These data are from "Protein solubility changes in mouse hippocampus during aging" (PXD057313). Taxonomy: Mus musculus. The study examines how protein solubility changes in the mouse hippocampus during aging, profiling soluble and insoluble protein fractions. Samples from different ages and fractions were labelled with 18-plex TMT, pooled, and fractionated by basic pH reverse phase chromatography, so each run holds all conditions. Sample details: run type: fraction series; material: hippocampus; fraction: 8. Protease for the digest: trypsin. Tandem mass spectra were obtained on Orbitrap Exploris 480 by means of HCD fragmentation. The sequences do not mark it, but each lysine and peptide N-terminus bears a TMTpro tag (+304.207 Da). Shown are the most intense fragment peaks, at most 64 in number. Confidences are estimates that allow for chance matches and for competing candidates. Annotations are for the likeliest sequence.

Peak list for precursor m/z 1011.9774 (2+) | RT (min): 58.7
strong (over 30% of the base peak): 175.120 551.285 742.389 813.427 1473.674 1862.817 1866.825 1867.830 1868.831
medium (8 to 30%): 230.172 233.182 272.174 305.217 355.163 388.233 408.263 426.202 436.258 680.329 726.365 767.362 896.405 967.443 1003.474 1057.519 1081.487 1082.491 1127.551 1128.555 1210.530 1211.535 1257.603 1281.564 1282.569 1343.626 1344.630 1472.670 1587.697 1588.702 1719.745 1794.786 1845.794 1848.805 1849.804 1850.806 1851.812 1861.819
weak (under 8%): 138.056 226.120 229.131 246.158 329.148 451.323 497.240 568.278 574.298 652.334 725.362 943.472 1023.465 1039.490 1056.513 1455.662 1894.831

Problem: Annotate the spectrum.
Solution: y1 (175.120); PAG internal (226.120); y2-NH3 (229.131); y2 (246.158); tag ion (305.217); AGEA internal (329.148); PAGE internal (355.163); y4 (388.233); a1 (408.263); PAGEA internal (426.202); b1 (436.258); PAGEAA internal (497.240); b2 (551.285); y6 (574.298); a3 (652.334); b3 (680.329); y8-NH3 (725.362); y8 (742.389); b4 (767.362); y9 (813.427); b5 (896.405); b6 (967.443); y11-NH3 (1039.490); y11 (1056.513); b7 (1081.487); b7+i (1082.491); y12 (1127.551); b8 (1210.530); b8+i (1211.535); b9 (1281.564); b9+i (1282.569); y14 (1343.626); y15 (1472.670); y16 (1587.697)

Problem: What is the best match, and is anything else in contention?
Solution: MDESEANEAPAGEAAAR [0.99]

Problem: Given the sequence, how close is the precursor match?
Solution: The calculated m/z equals 1011.9715; accordingly, the error equals +5.8 ppm.

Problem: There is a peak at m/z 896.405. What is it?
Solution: The signal at m/z 896.405 is annotated b5: the first 5 residues (MDESE), charge 1+.

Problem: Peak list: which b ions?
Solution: b1, b2, b3, b4, b5, b6, b7, b8 and b9.

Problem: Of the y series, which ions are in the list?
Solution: y1, y2, y4, y6, y8, y9, y11, y12, y14, y15 and y16.